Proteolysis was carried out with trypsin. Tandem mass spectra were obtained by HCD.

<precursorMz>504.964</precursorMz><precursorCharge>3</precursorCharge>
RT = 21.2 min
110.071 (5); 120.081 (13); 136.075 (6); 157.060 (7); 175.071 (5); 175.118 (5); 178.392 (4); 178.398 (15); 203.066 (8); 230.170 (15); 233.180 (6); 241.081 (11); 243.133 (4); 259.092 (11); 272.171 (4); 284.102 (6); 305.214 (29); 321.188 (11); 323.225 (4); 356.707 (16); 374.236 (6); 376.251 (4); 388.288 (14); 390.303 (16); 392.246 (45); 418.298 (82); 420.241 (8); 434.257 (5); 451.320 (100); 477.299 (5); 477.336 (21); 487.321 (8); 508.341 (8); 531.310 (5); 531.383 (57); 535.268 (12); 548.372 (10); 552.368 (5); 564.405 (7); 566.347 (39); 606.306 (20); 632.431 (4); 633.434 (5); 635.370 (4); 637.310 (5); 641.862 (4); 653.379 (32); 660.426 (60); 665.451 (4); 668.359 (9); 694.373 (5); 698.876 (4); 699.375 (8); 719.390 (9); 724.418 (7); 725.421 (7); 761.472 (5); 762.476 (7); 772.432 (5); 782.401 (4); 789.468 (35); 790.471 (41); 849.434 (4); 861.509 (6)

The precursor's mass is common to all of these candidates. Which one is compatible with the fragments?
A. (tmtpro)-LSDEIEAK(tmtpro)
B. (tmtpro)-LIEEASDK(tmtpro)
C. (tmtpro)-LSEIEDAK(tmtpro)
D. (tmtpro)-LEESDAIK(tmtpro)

(tmtpro)-LIEEASDK(tmtpro), candidate B. For the b and y ions, the match counts are 2 for A, 8 for B, 2 for C and 3 for D.

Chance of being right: 99%
Ions assigned: 175.071 internal SD-CO, 203.066 internal SD, 241.081 internal EE-H2O, 243.133 internal IE, 259.092 internal EE, 305.214 whole tag, 390.303 a(1), 418.298 b(1), 451.320 y(1), 531.383 b(2), 566.347 y(2), 632.431 a(3), 635.370 y(3)-H2O, 653.379 y(3), 660.426 b(3), 724.418 y(4), 761.472 a(4), 789.468 b(4)